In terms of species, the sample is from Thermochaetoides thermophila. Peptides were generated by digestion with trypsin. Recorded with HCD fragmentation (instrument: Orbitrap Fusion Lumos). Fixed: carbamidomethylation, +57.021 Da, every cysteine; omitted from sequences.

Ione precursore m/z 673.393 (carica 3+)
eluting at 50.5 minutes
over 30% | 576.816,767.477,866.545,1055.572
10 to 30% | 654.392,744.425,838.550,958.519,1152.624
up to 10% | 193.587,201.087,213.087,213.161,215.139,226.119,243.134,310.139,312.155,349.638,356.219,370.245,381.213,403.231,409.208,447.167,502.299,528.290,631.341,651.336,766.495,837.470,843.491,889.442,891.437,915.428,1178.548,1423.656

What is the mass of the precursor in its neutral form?
By the relation M = (m/z − 1.00728) × 3, M is 2017.157 Da.

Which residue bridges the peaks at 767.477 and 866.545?
The spacing of 99.068 matches valine (V), whose residue mass is 99.068.

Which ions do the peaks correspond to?
y(10)^2	576.816
b(8)	866.545
b(7)	767.477
y(9)	1055.572
a(8)	838.550
y(10)	1152.624
b(6)	654.392
y(6)	744.425
y(8)	958.519
y(9)^2	528.290
y(5)	631.341
y(7)	843.491
internal PPD	310.139
y(4)	502.299
internal PD	213.087
internal LE	243.134
internal PDV	312.155
internal PPDVLE	651.336
y(3)	403.231
internal LE-CO	215.139
internal VPPD	409.208
b(2)	213.161

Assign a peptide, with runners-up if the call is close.
VLGRLDLVPPDVLEVVER (confident, 99%)

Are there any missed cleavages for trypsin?
1, C-terminal to R4.

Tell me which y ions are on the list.
y3, y4, y5, y6, y7, y8, y9 and y10.